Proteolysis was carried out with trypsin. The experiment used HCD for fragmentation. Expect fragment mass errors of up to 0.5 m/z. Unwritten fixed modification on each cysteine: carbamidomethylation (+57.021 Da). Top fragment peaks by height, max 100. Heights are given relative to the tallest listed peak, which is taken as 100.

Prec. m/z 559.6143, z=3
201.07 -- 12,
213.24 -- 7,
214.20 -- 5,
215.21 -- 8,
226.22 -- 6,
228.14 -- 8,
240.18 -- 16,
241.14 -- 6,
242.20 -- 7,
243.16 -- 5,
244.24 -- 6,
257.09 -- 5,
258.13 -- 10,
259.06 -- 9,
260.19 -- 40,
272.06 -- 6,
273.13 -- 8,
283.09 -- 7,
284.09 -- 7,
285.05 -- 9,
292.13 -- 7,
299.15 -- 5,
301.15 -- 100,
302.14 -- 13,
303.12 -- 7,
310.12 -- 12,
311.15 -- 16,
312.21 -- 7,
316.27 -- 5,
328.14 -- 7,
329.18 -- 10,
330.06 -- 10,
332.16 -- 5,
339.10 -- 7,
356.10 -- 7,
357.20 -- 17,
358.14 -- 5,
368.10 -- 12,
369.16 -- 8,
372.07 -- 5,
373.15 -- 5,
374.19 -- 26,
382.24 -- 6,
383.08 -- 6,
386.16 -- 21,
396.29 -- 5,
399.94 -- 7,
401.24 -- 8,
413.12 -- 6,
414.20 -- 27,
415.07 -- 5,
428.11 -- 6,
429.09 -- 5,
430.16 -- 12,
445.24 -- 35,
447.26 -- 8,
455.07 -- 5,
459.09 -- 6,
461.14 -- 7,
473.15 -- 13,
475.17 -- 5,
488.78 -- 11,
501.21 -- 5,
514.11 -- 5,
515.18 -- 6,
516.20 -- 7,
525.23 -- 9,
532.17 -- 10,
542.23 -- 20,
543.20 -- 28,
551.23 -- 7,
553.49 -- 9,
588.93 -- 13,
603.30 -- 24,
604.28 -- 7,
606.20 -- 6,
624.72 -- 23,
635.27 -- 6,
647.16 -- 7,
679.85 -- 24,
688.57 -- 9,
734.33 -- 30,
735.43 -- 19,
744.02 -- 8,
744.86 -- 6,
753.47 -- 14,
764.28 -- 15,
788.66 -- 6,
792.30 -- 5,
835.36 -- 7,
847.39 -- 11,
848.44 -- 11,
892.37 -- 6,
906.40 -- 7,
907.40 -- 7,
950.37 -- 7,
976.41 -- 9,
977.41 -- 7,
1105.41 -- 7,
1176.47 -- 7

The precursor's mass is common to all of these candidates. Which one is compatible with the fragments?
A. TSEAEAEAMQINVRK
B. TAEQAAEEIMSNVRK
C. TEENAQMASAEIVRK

TAEQAAEEIMSNVRK, listed as B.

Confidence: confident
Assignments: 734.33 y6, 603.30 y5, 624.72 y11^2, 588.93 y10^2, 473.15 a5, 430.16 b4, 847.39 y7, 488.78 y8^2, 976.41 y8, 553.49 y9^2, 688.57 y12^2, 744.02 y13-H2O^2, 284.09 b3-H2O, 516.20 y4, 604.28 y5 iso1, 1176.47 y10, 1105.41 y9, 977.41 y8 iso1, 413.12 b4-NH3, 501.21 b5